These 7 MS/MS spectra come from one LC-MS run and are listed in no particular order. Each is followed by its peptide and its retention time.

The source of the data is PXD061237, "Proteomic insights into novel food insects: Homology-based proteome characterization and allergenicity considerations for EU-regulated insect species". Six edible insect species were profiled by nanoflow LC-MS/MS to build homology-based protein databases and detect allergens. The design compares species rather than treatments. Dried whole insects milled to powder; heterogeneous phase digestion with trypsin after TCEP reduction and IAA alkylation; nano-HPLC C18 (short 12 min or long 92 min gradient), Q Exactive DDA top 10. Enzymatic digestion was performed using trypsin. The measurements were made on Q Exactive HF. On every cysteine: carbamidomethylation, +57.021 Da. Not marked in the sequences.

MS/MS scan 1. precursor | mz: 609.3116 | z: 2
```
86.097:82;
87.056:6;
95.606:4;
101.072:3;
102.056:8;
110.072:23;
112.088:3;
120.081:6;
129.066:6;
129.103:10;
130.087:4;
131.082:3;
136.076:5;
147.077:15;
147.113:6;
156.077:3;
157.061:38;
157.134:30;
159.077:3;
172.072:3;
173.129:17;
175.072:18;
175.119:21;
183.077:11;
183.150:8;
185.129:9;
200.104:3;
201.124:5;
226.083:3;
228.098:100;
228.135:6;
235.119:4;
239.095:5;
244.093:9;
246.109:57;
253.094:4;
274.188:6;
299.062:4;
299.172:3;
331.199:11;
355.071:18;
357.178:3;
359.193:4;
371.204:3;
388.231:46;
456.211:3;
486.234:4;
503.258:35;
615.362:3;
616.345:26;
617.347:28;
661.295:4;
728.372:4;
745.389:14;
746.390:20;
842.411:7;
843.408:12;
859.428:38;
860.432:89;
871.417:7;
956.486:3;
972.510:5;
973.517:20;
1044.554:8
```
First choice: SSAINELN(deam)NVR (confidence 99%)
Explained peaks: [(175.119, "y1"), (274.188, "y2"), (388.231, "y3"), (503.258, "y4"), (616.345, "y5"), (745.389, "y6"), (859.428, "y7"), (972.510, "y8"), (175.072, "b2"), (246.109, "b3"), (359.193, "b4"), (371.204, "y3-NH3"), (486.234, "y4-NH3"), (842.411, "y7-NH3"), (157.061, "b2-H2O"), (228.098, "b3-H2O"), (456.211, "b5-NH3"), (147.077, "a2"), (331.199, "a4"), (131.082, "internal SA-CO"), (157.134, "internal AI-CO"), (159.077, "internal SA"), (185.129, "internal AI"), (226.083, "internal NE-H2O"), (228.135, "internal IN"), (244.093, "internal NE"), (299.172, "internal AIN"), (357.178, "internal INE"), (86.097, "Imm-L/I"), (87.056, "Imm-N"), (102.056, "Imm-E"), (112.088, "Imm-R-NH3")]
Recorded at 22.1 min

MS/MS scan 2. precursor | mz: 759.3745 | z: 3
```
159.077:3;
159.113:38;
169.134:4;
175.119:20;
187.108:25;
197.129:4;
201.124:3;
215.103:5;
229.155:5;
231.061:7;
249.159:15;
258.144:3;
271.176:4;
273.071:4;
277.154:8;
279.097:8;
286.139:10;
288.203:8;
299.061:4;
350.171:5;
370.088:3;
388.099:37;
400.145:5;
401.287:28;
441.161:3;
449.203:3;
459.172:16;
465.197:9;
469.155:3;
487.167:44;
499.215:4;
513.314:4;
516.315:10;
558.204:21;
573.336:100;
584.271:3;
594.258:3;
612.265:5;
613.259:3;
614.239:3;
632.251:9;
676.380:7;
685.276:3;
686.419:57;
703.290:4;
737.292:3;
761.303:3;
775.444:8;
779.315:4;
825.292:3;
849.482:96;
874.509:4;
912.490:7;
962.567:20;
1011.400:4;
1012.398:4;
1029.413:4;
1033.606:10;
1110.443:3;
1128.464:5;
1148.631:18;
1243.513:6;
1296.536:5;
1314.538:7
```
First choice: SVYDFDGSGTVDAIYLGDLLR (confidence 99%)
Explained peaks: [(175.119, "y1"), (288.203, "y2"), (401.287, "y3"), (516.315, "y4"), (573.336, "y5"), (686.419, "y6"), (849.482, "y7"), (962.567, "y8"), (1033.606, "y9"), (1148.631, "y10"), (187.108, "b2"), (350.171, "b3"), (465.197, "b4"), (612.265, "b5"), (1029.413, "b10"), (1243.513, "b12"), (1314.538, "b13"), (271.176, "y2-NH3"), (594.258, "b5-H2O"), (1011.400, "b10-H2O"), (1296.536, "b13-H2O"), (159.113, "a2"), (584.271, "a5"), (159.077, "internal GT"), (201.124, "internal TV"), (215.103, "internal VD"), (249.159, "internal IY-CO"), (258.144, "internal GTV"), (277.154, "internal IY"), (279.097, "internal YD"), (286.139, "internal VDA"), (449.203, "internal YLGD"), (1012.398, "b10-H2O isotope")]
Recorded at 12.6 min

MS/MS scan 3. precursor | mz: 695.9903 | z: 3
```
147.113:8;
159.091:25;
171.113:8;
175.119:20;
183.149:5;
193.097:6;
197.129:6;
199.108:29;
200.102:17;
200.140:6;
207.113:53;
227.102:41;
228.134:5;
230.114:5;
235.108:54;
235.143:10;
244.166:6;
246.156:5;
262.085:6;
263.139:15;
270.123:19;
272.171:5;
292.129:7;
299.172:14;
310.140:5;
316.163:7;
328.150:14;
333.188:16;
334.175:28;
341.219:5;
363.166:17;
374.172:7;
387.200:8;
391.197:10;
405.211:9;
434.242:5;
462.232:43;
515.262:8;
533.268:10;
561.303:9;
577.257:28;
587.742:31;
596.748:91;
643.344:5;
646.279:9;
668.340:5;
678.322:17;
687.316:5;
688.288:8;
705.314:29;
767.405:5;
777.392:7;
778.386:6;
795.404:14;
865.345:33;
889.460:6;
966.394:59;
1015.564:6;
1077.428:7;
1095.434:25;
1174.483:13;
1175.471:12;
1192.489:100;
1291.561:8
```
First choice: SFVAQYVVPETCQDESAR (confidence 99%)
Explained peaks: [(175.119, "y1"), (246.156, "y2"), (333.188, "y3"), (462.232, "y4"), (577.257, "y5"), (705.314, "y6"), (865.345, "y7"), (966.394, "y8"), (1095.434, "y9"), (1192.489, "y10"), (596.748, "y10^2"), (1291.561, "y11"), (646.279, "y11^2"), (235.108, "b2"), (334.175, "b3"), (405.211, "b4"), (533.268, "b5"), (795.404, "b7"), (688.288, "y6-NH3"), (1077.428, "y9-H2O"), (1174.483, "y10-H2O"), (1175.471, "y10-NH3"), (587.742, "y10-H2O^2"), (316.163, "b3-H2O"), (387.200, "b4-H2O"), (515.262, "b5-H2O"), (678.322, "b6-H2O"), (777.392, "b7-H2O"), (207.113, "a2"), (767.405, "a7"), (171.113, "internal VA"), (197.129, "internal VP"), (199.108, "internal PE-CO"), (200.102, "internal AQ"), (227.102, "internal PE"), (235.143, "internal YV-CO"), (262.085, "internal TC"), (263.139, "internal YV"), (292.129, "internal QY"), (299.172, "internal VAQ"), (310.140, "internal PET-H2O"), (328.150, "internal PET"), (363.166, "internal AQY"), (391.197, "internal QYV")]
Recorded at 10.0 min

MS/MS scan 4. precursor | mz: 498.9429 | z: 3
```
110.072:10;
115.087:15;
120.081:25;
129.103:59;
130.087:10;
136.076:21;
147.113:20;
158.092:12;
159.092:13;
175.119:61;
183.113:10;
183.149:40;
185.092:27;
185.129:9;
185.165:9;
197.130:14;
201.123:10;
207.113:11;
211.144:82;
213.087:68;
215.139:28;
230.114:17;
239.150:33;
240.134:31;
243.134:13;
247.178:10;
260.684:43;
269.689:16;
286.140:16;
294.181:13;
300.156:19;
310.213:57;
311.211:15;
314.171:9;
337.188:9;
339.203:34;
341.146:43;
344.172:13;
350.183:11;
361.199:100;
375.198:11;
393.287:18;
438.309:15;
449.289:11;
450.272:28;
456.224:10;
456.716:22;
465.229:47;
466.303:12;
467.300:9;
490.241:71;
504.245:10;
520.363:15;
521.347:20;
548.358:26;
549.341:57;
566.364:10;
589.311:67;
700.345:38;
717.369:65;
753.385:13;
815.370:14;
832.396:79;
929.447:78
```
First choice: QKPLVPDQVEWR (confidence 99%)
Explained peaks: [(175.119, "y1"), (361.199, "y2"), (490.241, "y3"), (589.311, "y4"), (717.369, "y5"), (832.396, "y6"), (929.447, "y7"), (465.229, "y7^2"), (467.300, "b4"), (566.364, "b5"), (158.092, "y1-NH3"), (344.172, "y2-NH3"), (700.345, "y5-NH3"), (350.183, "y5-H2O^2"), (815.370, "y6-NH3"), (456.224, "y7-H2O^2"), (456.716, "y7-NH3^2"), (239.150, "b2-H2O"), (240.134, "b2-NH3"), (337.188, "b3-NH3"), (449.289, "b4-H2O"), (450.272, "b4-NH3"), (548.358, "b5-H2O"), (549.341, "b5-NH3"), (183.149, "internal PL-CO"), (185.092, "internal PD-CO"), (197.130, "internal VP"), (211.144, "internal PL"), (213.087, "internal PD"), (310.213, "internal PLV"), (341.146, "internal PDQ"), (438.309, "internal KPLV"), (159.092, "Imm-W")]
Recorded at 29.1 min

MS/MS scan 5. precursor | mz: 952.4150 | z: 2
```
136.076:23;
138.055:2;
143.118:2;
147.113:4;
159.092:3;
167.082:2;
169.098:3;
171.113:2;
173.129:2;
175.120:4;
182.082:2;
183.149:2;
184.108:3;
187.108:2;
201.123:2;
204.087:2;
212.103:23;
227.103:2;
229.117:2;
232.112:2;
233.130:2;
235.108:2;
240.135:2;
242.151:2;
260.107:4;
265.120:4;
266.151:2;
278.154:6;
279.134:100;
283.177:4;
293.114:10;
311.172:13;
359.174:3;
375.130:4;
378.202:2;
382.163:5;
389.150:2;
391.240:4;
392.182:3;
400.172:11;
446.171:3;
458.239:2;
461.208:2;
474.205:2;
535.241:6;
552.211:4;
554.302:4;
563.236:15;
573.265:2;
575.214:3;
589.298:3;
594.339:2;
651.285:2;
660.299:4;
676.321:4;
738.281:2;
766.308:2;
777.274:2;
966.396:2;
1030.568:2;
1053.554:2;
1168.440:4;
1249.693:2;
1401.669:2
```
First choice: YEVCVDAESDFPNVPY (confidence 99%)
Explained peaks: [(182.082, "y1"), (279.134, "y2"), (378.202, "y3"), (589.298, "y5"), (293.114, "b2"), (392.182, "b3"), (552.211, "b4"), (651.285, "b5"), (766.308, "b6"), (966.396, "b8"), (1168.440, "b10"), (265.120, "a2"), (184.108, "internal PN-CO"), (201.123, "internal EV-CO"), (212.103, "internal PN"), (229.117, "internal EV"), (232.112, "internal VC-CO"), (260.107, "internal VC"), (311.172, "internal PNV"), (359.174, "internal VCV"), (389.150, "internal EVC"), (446.171, "internal CVDA"), (458.239, "internal FPNV"), (474.205, "internal VCVD"), (136.076, "Imm-Y")]
Recorded at 52.0 min

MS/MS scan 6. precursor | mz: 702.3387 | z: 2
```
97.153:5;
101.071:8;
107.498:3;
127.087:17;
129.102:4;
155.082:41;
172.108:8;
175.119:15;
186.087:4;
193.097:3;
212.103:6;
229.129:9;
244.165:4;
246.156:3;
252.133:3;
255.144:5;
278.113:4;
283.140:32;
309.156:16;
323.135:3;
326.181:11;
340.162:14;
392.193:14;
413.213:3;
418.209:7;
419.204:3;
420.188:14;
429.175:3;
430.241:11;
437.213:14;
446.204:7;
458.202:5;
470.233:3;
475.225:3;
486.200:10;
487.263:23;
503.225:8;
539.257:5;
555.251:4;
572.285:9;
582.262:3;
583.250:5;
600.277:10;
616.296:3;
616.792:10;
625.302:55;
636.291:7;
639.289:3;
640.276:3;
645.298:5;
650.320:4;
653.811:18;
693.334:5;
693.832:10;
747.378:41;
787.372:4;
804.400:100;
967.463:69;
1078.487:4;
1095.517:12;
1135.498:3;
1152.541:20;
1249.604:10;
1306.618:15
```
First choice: PGPGQYGPYGPSAR (confidence 99%)
Explained peaks: [(175.119, "y1"), (246.156, "y2"), (430.241, "y4"), (487.263, "y5"), (650.320, "y6"), (747.378, "y7"), (804.400, "y8"), (967.463, "y9"), (1095.517, "y10"), (1152.541, "y11"), (1249.604, "y12"), (625.302, "y12^2"), (1306.618, "y13"), (653.811, "y13^2"), (155.082, "b2"), (252.133, "b3"), (309.156, "b4"), (437.213, "b5"), (600.277, "b6"), (229.129, "y2-NH3"), (413.213, "y4-NH3"), (470.233, "y5-NH3"), (787.372, "y8-NH3"), (475.225, "y9-H2O^2"), (1078.487, "y10-NH3"), (539.257, "y10-H2O^2"), (616.296, "y12-H2O^2"), (616.792, "y12-NH3^2"), (645.298, "y13-NH3^2"), (419.204, "b5-H2O"), (420.188, "b5-NH3"), (582.262, "b6-H2O"), (583.250, "b6-NH3"), (639.289, "b7-H2O"), (640.276, "b7-NH3"), (127.087, "a2"), (572.285, "a6"), (693.334, "prec-H2O^2"), (693.832, "prec-NH3^2"), (186.087, "internal GQ"), (212.103, "internal GPG"), (283.140, "internal PGQ"), (340.162, "internal GPGQ"), (446.204, "internal PGQY"), (503.225, "internal PGQYG"), (101.071, "Imm-Q")]
Recorded at 9.1 min

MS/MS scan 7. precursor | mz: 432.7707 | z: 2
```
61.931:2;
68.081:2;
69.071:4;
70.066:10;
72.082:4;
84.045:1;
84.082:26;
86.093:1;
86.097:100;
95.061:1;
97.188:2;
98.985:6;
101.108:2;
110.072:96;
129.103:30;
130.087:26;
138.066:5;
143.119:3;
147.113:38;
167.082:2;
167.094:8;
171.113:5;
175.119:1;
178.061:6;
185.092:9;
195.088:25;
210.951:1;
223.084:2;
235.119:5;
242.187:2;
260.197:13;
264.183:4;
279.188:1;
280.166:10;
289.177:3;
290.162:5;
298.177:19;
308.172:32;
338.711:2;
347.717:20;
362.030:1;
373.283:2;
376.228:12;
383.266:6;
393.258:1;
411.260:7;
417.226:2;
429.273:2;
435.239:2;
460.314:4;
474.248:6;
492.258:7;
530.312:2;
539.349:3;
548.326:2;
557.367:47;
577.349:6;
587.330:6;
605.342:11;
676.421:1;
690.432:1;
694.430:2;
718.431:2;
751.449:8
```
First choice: IGHPSILK (confidence 99%)
Explained peaks: [(147.113, "y1"), (260.197, "y2"), (373.283, "y3"), (460.314, "y4"), (557.367, "y5"), (279.188, "y5^2"), (694.430, "y6"), (347.717, "y6^2"), (751.449, "y7"), (376.228, "y7^2"), (171.113, "b2"), (308.172, "b3"), (492.258, "b5"), (605.342, "b6"), (718.431, "b7"), (129.103, "y1-H2O"), (130.087, "y1-NH3"), (242.187, "y2-H2O"), (676.421, "y6-H2O"), (338.711, "y6-H2O^2"), (290.162, "b3-H2O"), (474.248, "b5-H2O"), (587.330, "b6-H2O"), (143.119, "a2"), (577.349, "a6"), (690.432, "a7"), (167.082, "internal PS-H2O"), (167.094, "internal GH-CO"), (185.092, "internal PS"), (195.088, "internal GH"), (235.119, "internal HP"), (280.166, "internal PSI-H2O"), (298.177, "internal PSI"), (411.260, "internal PSIL"), (435.239, "internal HPSI"), (70.066, "Imm-P"), (84.082, "Imm-K-NH3"), (86.097, "Imm-L/I"), (101.108, "Imm-K"), (110.072, "Imm-H")]
Recorded at 17.9 min